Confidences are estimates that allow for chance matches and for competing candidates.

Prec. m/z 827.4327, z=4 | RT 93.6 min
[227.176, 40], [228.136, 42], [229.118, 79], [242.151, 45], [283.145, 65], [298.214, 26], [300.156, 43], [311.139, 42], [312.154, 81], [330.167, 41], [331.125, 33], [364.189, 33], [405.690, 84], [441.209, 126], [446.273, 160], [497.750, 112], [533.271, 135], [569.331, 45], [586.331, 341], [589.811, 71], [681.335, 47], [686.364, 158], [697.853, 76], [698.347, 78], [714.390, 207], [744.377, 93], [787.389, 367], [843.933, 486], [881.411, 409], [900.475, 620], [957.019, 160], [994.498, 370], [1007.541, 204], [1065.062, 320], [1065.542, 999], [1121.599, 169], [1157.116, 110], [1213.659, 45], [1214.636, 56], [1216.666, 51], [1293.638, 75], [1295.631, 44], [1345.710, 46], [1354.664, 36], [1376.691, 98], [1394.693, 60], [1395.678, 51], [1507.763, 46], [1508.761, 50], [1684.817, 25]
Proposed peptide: (pyro)-QVERANEALAIDTLLISDELFRHQDVATR [90%]
Formula: C143H232N42O48
Share of listed intensity explained: 81%
Bond coverage: 13 of 28
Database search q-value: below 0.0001
Protein: Protein pelota homolog (Pelo, Q80X73)
Residues: 298-326
Organism: Mus musculus
Ion assignments:
227.176  internal-LL
229.118  internal-VE
298.214  internal-LAI
300.156  internal-AID
312.154  a3
330.167  internal-IDT
405.690  b7 2+
441.209  b8 2+
446.273  y4
497.750  b9 2+
533.271  b10 2+
589.811  b11 2+
681.335  b6
686.364  y11 2+
697.853  b13 2+
787.389  y13 2+
843.933  y14 2+
881.411  b8
900.475  y15 2+
957.019  y16 2+
994.498  b9
1007.541  y17 2+
1065.062  y18 2+
1065.542  b10
1121.599  y19 2+
1157.116  y20 2+
1213.659  y21 2+
1293.638  b12
1376.691  b13-H2O
1394.693  b13
1507.763  b14
1508.761  b14 M+1

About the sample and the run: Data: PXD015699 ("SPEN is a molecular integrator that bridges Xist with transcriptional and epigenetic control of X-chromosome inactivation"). The specimen is from Mus musculus. Sample details: material: nuclear extract; extract: GFP-trap immunoprecipitate. The sample was digested using trypsin. Instrument: Q Exactive HF-X (fragmentation by HCD).